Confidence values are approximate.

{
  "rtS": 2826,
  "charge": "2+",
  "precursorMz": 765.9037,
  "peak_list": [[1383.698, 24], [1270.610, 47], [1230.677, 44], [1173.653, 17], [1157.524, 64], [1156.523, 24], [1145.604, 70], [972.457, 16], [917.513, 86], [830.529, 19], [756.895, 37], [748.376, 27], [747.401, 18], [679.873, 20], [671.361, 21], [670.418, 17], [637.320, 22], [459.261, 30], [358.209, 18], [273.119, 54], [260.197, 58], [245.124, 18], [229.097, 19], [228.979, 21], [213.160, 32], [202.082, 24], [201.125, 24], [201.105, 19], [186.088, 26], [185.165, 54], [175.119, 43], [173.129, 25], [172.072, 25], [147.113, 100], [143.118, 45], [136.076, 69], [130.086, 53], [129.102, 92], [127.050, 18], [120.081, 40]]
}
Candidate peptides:
  ISGGAPMPMGTVVVSK | very likely
Modified residues: none; Theoretical neutral mass: 1529.7946 Da; Mass error: -1.1 ppm; Share of listed intensity explained: 42%
Identified fragments: y(1) at 147.113, y(9) at 917.513, y(9)^2 at 459.261, y(11) at 1145.604, b(2) at 201.125, y(1)-H2O at 129.102, y(1)-NH3 at 130.086, a(2) at 173.129, precursor-H2O^2 at 756.895, internal-GGA at 186.088, internal-SGG at 202.082, internal-SGGA at 273.119

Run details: Protein digestion was performed with trypsin. The spectra come from Orbitrap Exploris 480, and fragmentation was by HCD.